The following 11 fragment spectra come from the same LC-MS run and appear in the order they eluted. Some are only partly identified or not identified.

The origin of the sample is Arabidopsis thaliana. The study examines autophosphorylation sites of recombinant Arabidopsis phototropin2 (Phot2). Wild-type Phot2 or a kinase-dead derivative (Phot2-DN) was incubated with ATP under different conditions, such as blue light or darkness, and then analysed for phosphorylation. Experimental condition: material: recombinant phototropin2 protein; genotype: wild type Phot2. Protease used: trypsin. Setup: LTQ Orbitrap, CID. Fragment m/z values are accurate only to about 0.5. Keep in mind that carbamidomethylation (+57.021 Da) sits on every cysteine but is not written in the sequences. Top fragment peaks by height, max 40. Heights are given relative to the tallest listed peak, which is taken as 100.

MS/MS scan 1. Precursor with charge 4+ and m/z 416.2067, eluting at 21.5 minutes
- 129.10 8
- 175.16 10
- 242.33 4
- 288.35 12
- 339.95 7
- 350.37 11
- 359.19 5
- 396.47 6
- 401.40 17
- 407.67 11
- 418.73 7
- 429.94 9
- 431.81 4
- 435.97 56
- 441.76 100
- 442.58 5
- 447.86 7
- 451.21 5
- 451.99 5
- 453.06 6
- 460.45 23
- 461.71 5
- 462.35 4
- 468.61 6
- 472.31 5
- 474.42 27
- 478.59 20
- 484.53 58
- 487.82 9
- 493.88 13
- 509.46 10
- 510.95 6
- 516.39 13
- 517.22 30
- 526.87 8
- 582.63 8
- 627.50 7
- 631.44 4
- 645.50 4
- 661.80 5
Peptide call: LKS[Phospho]SNNRHEDLLR - likely; LKSS[Phospho]NNRHEDLLR - long shot
The doubt is over which residue is modified.
Peak assignments, assuming the first: 175.16 (y1+), 242.33 (b2+), 288.35 (y2+), 401.40 (y3+), 441.76 (y11-H3PO4+++), 460.45 (b8-H3PO4++), 474.42 (y11+++), 484.53 (y12-H3PO4+++), 509.46 (b8++), 516.39 (y4+), 517.22 (y12+++), 526.87 (y8++), 582.63 (b10-H3PO4++), 631.44 (b10++), 645.50 (y5+)

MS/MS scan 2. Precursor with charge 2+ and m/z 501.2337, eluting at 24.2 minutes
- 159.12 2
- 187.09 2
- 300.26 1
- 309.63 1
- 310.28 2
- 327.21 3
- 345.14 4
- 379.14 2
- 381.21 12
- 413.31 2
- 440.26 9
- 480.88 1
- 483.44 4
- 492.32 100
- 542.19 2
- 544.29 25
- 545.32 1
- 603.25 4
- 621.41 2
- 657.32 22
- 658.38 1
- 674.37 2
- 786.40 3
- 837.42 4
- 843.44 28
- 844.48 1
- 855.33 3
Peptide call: GTGELYAM[Dioxidation]K - very likely
Share of listed intensity explained: 94%
Peak assignments: 159.12 (b2+), 310.28 (y2+), 327.21 (b4-H2O+), 345.14 (b4+), 381.21 (y3+), 440.26 (b5-H2O+), 492.32 (precursor-H2O++), 544.29 (y4+), 545.32 (y4+ M+1), 603.25 (b6-H2O+), 621.41 (b6+), 657.32 (y5+), 658.38 (y5+ M+1), 674.37 (b7-H2O+), 786.40 (y6+), 837.42 (b8-H2O+), 843.44 (y7+), 844.48 (y7+ M+1), 855.33 (b8+)

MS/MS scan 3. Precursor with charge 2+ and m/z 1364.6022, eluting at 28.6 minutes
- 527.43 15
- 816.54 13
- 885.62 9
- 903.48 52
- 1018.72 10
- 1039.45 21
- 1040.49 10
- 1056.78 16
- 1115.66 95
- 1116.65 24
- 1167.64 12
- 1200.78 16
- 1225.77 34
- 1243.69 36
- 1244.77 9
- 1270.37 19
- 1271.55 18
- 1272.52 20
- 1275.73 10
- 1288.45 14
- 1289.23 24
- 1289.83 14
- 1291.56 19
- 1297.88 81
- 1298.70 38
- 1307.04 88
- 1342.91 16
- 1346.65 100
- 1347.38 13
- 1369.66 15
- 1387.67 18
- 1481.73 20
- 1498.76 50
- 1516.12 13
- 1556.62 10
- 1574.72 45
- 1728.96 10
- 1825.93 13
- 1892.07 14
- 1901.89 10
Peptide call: S[Phospho]QVQESVSNDTMVKPDSSTTPTPGR - toss-up; SQVQESVS[Phospho]NDTMVKPDSSTTPTPGR - long shot; SQVQES[Phospho]VSNDTMVKPDSSTTPTPGR - long shot
The doubt is over which residue is modified.
Peak assignments, assuming the first: 527.43 (y5+), 816.54 (y8+), 885.62 (y9-H2O+), 903.48 (y9+), 1018.72 (y10+), 1039.45 (b9+), 1040.49 (b9+ M+1), 1115.66 (y11+), 1116.65 (y11+ M+1), 1167.64 (y22++), 1243.69 (y12+), 1244.77 (y12+ M+1), 1288.45 (b12-H3PO4+), 1342.91 (y13+), 1369.66 (b12-NH3+), 1387.67 (b13-H3PO4+), 1574.72 (y15+), 1825.93 (b16+), 1901.89 (b18-H3PO4+)

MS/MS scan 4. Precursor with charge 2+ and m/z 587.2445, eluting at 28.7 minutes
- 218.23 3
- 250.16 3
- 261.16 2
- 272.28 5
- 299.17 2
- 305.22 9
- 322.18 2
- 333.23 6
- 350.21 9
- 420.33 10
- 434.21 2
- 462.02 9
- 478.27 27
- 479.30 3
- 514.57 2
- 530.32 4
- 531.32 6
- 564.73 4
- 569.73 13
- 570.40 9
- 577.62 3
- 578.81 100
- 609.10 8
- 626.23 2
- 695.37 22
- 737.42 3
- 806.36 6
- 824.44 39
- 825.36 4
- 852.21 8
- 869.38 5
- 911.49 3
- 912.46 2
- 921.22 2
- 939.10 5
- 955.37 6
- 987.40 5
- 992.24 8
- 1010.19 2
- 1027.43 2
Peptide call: W[Dioxidation]MEFQDSAK - likely; WM[Dioxidation]EFQDSAK - long shot
The doubt is over which residue is modified.
Peak assignments, assuming the first: 218.23 (y2+), 305.22 (y3+), 322.18 (a2+), 350.21 (b2+), 420.33 (y4+), 478.27 (y8++), 530.32 (y5-H2O+), 531.32 (y5-NH3+), 626.23 (b4+), 695.37 (y6+), 737.42 (b5-NH3+), 806.36 (y7-H2O+), 824.44 (y7+), 825.36 (y7+ M+1), 869.38 (b6+), 955.37 (y8+), 1027.43 (b8+)

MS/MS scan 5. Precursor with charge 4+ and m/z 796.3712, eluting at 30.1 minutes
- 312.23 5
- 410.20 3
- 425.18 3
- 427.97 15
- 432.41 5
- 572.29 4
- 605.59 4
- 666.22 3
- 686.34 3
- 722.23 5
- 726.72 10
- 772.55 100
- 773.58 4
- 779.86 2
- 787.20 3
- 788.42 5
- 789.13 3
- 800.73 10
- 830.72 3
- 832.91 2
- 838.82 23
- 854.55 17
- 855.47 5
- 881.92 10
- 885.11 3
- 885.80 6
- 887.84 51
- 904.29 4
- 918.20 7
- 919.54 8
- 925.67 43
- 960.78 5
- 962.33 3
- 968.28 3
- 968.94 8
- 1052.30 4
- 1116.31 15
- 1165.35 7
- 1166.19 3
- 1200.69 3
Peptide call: S[Phospho]LEIFNPSSGKETHGSTSSSSKPPLDGNNK - likely
Peak assignments: 312.23 (b3-H3PO4+), 410.20 (b3+), 425.18 (b4-H3PO4+), 427.97 (y8++), 432.41 (y4+), 686.34 (b6-H3PO4+), 788.42 (y16++), 800.73 (y24+++), 838.82 (y25+++), 854.55 (y8+), 855.47 (y8+ M+1), 881.92 (y26-NH3+++ or y26-H2O+++), 887.84 (y26+++), 1052.30 (b21-H3PO4++), 1116.31 (b22-H3PO4++)

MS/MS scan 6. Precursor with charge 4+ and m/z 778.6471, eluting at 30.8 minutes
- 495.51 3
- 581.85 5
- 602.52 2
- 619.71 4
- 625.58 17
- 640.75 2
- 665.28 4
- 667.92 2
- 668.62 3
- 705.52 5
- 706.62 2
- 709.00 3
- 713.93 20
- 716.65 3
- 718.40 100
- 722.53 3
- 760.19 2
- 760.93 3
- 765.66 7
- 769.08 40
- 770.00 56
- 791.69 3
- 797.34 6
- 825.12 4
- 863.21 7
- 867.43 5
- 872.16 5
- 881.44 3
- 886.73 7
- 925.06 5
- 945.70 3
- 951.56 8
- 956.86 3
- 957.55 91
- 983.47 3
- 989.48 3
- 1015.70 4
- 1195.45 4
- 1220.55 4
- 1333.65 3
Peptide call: ELPDANTRPEDLW[Oxidation]AAHSKPVYPLPHNK - long shot; ELPDANTRPEDLWAAHSKP[Oxidation]VYPLPHNK - long shot; ELPDANTRPEDLWAAH[Oxidation]SKPVYPLPHNK - long shot; ELPDANTRPEDLWAAHSKPVYP[Oxidation]LPHNK - long shot
The doubt is over which residue is modified.
Peak assignments, assuming the first: 625.58 (y16+++), 705.52 (y6+), 706.62 (y6+ M+1), 709.00 (y12++), 957.55 (y25+++), 1220.55 (b11-H2O+), 1333.65 (b12-H2O+)

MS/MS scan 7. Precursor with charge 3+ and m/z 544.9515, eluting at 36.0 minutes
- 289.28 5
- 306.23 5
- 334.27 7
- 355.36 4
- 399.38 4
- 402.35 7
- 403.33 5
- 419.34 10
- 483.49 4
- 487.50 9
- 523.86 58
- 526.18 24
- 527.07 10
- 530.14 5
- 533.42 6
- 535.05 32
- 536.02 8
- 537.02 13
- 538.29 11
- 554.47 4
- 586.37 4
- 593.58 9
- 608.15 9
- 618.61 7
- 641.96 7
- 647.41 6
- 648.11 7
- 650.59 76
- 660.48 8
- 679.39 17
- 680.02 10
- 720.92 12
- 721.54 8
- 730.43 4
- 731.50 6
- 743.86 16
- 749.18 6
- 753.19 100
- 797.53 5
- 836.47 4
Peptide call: KFWNIFHLQPM[Oxidation]R - toss-up; KFWNIFHLQP[Oxidation]MR - long shot; KFWNLFHLQP[Oxidation]MR - long shot
Peak assignments, assuming the first: 399.38 (y6++), 419.34 (y3+), 487.50 (b7++), 535.05 (b8-H2O++), 586.37 (y9++), 608.15 (b9++), 660.48 (y5+), 679.39 (y10++), 720.92 (b11-H2O++), 753.19 (y11++), 797.53 (y6+), 836.47 (b6+)

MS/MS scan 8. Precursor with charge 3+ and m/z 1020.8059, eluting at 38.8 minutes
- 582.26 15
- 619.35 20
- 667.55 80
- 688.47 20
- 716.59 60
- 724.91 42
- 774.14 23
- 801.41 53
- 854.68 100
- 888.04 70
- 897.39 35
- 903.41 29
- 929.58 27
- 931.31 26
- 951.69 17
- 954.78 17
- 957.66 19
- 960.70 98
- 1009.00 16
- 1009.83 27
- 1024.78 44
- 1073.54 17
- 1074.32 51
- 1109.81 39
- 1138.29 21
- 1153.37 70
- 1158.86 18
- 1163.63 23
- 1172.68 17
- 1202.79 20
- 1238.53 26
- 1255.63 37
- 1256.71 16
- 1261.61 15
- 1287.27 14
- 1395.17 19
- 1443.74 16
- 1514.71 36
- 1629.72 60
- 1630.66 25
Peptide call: TAEWGLSAVKPDSGDDGISFKLS[Phospho]SEVER - likely; TAEWGLSAVKPDSGDDGISFKLSS[Phospho]EVER - long shot
The doubt is over which residue is modified.
Peak assignments, assuming the first: 582.26 (y10-H3PO4++), 619.35 (y5+), 667.55 (y12-H3PO4++ or y18-H2O+++), 724.91 (y13-H3PO4++), 774.14 (y13++), 801.41 (y7-H3PO4+), 854.68 (y16-H3PO4++), 888.04 (y25-H3PO4+++), 897.39 (b9-H2O+), 903.41 (y16++), 929.58 (y8-H3PO4+), 960.70 (y17++ or y18-H3PO4++), 1009.83 (y18++), 1024.78 (y19-H3PO4++), 1073.54 (y19++), 1074.32 (y20-H3PO4++), 1109.81 (y21-H3PO4++), 1138.29 (b22++), 1153.37 (y22-H3PO4++), 1158.86 (y21++), 1163.63 (y10-H3PO4+), 1172.68 (b23-H3PO4++), 1238.53 (b12-NH3+ or y24-H3PO4++), 1255.63 (b12+), 1256.71 (b12+ M+1), 1261.61 (y10+), 1287.27 (y24++), 1395.17 (b27-H3PO4++), 1443.74 (b27++), 1514.71 (b15+), 1629.72 (b16+), 1630.66 (b16+ M+1)

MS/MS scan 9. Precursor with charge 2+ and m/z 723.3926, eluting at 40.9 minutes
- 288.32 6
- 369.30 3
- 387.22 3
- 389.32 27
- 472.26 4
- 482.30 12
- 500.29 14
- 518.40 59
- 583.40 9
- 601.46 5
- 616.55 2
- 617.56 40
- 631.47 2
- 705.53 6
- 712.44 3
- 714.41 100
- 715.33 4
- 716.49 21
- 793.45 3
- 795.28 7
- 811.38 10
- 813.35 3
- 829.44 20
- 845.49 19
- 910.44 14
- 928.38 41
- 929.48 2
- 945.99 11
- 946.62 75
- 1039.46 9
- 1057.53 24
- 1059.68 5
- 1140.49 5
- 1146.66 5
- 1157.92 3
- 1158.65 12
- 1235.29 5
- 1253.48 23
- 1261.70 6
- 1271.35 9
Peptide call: ALDSITEVVQ[Deamidated]TIR - near certain
Share of listed intensity explained: 88%
Peak assignments: 288.32 (y2+), 369.30 (b4-H2O+), 387.22 (b4+), 389.32 (y3+), 472.26 (a5+), 482.30 (b5-H2O+), 500.29 (b5+), 518.40 (y4+), 583.40 (b6-H2O+), 601.46 (b6+), 617.56 (y5+), 631.47 (y11++), 712.44 (b7-H2O+), 714.41 (precursor-H2O++), 716.49 (y6+), 811.38 (b8-H2O+), 829.44 (b8+), 845.49 (y7+), 910.44 (b9-H2O+), 928.38 (b9+), 946.62 (y8+), 1039.46 (b10-H2O+), 1057.53 (b10+), 1059.68 (y9+), 1140.49 (b11-H2O+), 1146.66 (y10+), 1158.65 (b11+), 1261.70 (y11+)

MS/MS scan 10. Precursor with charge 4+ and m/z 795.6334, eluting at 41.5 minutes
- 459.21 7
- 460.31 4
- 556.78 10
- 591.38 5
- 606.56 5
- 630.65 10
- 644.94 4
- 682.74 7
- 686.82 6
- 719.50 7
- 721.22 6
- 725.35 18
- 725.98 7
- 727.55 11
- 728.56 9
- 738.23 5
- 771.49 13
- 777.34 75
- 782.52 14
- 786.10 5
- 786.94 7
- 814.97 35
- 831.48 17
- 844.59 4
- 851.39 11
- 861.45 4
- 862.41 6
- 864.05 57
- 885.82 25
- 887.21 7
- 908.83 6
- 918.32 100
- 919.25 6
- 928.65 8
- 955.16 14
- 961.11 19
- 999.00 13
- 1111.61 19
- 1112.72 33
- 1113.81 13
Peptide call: GELQYFIGVQLDGS[Phospho]DHVEPLQNRLSER - likely
Peak assignments: 556.78 (y9++), 591.38 (b5+), 725.35 (y18+++), 738.23 (b6+), 771.49 (precursor-H3PO4++++), 777.34 (y20+++), 814.97 (y21+++), 831.48 (y14-H3PO4++ or y22-H3PO4+++), 851.39 (b7+), 864.05 (y22+++), 908.83 (y15++), 918.32 (y23+++), 961.11 (b17-H2O++ or y24+++), 1112.72 (y9+), 1113.81 (y9+ M+1)

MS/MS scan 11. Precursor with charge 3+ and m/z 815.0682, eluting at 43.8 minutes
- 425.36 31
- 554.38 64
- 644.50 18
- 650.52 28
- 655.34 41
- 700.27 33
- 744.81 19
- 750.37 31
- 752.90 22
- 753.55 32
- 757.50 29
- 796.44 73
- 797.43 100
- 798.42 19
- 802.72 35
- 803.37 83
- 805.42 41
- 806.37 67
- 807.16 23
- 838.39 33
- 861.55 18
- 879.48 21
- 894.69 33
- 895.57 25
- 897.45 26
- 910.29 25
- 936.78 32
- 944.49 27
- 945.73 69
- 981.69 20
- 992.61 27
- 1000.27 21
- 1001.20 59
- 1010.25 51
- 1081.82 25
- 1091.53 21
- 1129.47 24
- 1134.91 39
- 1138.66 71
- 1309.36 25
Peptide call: no peptide assigned